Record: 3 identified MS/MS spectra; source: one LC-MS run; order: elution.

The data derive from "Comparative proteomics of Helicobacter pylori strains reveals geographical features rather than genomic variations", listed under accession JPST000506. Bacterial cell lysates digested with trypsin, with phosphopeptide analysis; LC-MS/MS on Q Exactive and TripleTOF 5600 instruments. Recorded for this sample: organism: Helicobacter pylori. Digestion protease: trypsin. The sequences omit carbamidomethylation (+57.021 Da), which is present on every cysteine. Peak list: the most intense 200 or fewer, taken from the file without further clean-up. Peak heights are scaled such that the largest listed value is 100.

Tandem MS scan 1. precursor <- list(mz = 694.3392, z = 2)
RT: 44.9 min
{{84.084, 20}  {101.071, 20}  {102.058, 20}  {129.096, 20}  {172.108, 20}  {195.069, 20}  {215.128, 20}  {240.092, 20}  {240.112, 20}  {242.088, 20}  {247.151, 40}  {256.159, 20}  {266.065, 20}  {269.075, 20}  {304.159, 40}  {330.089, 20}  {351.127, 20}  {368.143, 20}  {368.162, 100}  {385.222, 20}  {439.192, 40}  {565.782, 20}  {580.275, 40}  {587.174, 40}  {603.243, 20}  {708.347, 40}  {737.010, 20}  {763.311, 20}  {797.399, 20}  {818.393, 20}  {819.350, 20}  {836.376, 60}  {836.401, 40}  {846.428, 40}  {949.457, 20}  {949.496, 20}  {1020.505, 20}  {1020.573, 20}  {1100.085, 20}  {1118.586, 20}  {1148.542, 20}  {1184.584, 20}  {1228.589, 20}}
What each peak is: 304.159 y2, 580.275 y4, 836.401 y6, 949.457 y7, 1020.505 y8, 1148.542 y9, 240.092 b2, 368.162 b3, 439.192 b4, 818.393 y6-H2O, 819.350 y6-NH3, 565.782 y9-H2O²⁺, 351.127 b3-NH3, 101.071 imm(Q)
Match: [Gln->pyro-Glu]-QQQALQQEFER
P(correct): 99%
Precursor error: +8.0 ppm

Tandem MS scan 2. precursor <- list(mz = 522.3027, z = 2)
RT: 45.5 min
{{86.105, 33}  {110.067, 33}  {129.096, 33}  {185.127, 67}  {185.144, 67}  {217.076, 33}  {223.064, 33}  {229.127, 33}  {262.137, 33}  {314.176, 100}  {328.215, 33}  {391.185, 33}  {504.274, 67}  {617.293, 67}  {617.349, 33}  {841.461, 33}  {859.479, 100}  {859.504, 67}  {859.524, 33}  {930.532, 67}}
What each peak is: 262.137 y2, 391.185 y3, 504.274 y4, 617.349 y5, 859.479 y7, 930.532 y8, 185.127 b2, 314.176 b3, 841.461 y7-H2O
Match: LAELILEDK
P(correct): 99%
Precursor error: -0.2 ppm

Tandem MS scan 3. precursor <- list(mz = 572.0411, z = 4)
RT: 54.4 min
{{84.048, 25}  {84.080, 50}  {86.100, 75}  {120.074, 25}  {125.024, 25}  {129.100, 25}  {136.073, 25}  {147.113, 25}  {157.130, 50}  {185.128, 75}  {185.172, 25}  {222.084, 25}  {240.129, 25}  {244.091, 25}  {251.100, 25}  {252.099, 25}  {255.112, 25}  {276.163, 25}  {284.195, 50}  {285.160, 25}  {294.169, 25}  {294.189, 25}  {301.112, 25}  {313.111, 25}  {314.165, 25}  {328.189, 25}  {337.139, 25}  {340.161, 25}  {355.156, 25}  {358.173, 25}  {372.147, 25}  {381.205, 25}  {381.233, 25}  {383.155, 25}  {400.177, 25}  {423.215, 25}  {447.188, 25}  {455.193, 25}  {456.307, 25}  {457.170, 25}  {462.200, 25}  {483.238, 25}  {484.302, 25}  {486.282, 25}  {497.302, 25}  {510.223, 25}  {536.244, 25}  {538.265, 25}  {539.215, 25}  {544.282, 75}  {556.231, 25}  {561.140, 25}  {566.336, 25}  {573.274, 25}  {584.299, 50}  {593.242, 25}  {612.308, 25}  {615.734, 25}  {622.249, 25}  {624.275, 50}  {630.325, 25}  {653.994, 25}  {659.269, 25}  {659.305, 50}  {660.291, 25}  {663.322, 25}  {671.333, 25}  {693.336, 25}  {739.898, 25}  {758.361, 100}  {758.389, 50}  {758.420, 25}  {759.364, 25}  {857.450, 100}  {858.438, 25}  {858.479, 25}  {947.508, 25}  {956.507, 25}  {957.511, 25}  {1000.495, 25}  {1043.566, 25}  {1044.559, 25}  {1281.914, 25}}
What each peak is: 147.113 y1, 381.205 y3, 544.282 y4, 659.305 y5, 857.450 y7, 956.507 y8, 185.128 b2, 284.195 b3, 584.299 b6, 671.333 b7, 758.361 b8, 1000.495 b10, 129.100 y1-H2O, 157.130 a2, 301.112 internal GQD, 84.080 imm(K-NH3), 136.073 imm(Y), 759.364 b8 isotope, 957.511 y8 isotope
Match: ALVGQDSSLENQSVVVDYSFK
P(correct): 99%
Precursor error: +5.7 ppm